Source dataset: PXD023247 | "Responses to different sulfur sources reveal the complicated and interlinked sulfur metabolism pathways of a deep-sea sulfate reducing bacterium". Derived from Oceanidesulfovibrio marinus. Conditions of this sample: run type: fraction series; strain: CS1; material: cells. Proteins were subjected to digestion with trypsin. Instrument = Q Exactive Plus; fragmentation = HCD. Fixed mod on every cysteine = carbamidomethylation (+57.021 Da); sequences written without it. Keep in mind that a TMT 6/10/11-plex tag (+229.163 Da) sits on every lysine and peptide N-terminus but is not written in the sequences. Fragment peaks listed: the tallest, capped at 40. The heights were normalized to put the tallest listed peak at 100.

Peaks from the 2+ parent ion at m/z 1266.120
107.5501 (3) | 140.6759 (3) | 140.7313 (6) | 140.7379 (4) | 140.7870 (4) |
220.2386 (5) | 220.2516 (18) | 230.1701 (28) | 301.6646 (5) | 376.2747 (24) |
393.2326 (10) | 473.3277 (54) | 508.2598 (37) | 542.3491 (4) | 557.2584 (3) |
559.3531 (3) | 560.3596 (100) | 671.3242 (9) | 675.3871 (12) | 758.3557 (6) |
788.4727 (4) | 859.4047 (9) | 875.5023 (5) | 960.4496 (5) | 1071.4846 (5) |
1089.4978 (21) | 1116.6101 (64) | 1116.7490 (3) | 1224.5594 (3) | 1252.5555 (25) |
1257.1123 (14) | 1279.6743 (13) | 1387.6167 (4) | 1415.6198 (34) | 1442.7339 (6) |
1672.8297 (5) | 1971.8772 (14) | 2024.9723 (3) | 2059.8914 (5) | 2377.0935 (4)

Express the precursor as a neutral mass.
The neutral mass is 2530.225 Da, from (m/z − 1.00728) × 2.

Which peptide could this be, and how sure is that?
YDYSTTEYYPGSSIDSPK - 0.99

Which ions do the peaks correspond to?
ion	m/z
y(1)	376.2747
y(2)	473.3277
y(3)	560.3596
y(4)	675.3871
y(5)	788.4727
y(6)	875.5023
y(9)	1116.6101
y(10)	1279.6743
y(11)	1442.7339
y(13)	1672.8297
b(1)	393.2326
b(2)	508.2598
b(3)	671.3242
b(4)	758.3557
b(5)	859.4047
b(6)	960.4496
b(7)	1089.4978
b(8)	1252.5555
b(9)	1415.6198
b(15)	1971.8772
y(3)-H2O	542.3491
b(7)-H2O	1071.4846
a(8)	1224.5594
a(9)	1387.6167
parent-H2O(2+)	1257.1123
internal-PGSSID	557.2584
cleaved tag	230.1701

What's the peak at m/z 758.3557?
That's b(4) at m/z 758.3557, in other words the first 4 residues (YDYS), charge 1+.

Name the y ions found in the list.
y1, y2, y3, y4, y5, y6, y9, y10, y11 and y13.

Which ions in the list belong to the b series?
b1, b2, b3, b4, b5, b6, b7, b8, b9 and b15.